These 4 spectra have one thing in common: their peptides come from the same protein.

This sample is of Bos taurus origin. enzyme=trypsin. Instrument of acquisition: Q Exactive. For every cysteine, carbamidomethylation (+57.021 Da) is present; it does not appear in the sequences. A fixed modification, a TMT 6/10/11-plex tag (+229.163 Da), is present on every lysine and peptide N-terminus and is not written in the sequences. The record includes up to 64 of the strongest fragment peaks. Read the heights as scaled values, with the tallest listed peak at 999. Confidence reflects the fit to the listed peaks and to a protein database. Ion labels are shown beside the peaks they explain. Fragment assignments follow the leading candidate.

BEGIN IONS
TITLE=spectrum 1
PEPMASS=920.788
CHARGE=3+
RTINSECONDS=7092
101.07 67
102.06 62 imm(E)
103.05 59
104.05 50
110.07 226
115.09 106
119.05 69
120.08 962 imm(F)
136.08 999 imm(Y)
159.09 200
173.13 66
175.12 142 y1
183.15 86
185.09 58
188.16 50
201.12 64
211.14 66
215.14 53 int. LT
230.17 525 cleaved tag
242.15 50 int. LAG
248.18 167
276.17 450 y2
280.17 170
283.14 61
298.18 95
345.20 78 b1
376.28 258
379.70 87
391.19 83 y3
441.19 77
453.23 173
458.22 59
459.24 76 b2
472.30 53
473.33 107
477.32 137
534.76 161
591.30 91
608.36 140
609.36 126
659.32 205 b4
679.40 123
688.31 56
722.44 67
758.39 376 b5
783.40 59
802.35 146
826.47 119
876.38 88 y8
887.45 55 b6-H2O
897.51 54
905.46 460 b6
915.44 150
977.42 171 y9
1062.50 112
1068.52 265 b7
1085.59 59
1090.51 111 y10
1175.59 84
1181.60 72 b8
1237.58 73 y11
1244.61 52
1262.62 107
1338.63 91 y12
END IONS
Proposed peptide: DNAEVFYLAGLTFLTNANADDTR (prob. 90%)

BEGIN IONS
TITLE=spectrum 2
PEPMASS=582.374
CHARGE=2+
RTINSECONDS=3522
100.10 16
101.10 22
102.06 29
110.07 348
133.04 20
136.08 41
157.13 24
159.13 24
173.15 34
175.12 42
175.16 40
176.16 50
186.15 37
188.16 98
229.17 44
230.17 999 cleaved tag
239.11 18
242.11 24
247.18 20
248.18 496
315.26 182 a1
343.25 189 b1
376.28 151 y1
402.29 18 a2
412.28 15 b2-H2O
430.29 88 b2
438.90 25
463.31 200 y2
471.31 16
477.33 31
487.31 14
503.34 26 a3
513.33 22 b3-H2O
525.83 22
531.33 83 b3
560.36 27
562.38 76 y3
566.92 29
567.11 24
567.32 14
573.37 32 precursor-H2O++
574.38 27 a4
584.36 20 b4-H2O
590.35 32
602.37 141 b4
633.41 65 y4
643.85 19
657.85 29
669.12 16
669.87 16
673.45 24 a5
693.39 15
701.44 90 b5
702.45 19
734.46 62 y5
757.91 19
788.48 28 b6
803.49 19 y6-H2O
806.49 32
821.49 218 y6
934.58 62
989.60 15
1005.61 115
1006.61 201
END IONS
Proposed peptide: ISTAVSK (prob. 99%)

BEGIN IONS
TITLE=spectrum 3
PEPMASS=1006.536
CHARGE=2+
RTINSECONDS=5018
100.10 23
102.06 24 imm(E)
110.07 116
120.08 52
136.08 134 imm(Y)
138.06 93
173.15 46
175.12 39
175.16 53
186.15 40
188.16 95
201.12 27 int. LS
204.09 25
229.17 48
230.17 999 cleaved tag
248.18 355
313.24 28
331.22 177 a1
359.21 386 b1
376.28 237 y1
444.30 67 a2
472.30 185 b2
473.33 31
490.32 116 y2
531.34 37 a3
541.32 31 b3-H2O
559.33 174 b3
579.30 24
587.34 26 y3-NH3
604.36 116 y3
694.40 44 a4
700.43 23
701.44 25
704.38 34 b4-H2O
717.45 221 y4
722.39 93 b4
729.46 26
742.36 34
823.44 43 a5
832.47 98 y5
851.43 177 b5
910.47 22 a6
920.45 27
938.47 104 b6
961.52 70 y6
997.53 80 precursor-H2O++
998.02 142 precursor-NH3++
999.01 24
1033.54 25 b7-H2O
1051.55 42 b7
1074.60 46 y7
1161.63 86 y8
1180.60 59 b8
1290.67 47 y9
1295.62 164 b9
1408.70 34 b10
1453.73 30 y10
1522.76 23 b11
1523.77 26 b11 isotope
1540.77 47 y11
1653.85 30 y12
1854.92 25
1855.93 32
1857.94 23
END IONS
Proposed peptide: ELSYESLEDLNNK (prob. 99%)

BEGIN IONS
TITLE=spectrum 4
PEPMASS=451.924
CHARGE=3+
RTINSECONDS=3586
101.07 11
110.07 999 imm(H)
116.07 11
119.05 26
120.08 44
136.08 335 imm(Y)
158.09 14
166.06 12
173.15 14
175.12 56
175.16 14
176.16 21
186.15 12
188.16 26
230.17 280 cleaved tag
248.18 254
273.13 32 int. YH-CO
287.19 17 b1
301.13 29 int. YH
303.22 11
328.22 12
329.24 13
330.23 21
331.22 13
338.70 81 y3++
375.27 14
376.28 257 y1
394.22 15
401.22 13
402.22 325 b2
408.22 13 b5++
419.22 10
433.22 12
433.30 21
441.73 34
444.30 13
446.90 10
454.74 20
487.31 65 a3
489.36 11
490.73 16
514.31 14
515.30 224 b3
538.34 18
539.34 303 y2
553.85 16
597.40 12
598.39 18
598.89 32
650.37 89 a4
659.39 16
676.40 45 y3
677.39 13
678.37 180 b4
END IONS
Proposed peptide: GDLYHYK (prob. 99%)

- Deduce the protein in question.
  Complement component 5 (C5, A0A0F6QMJ3).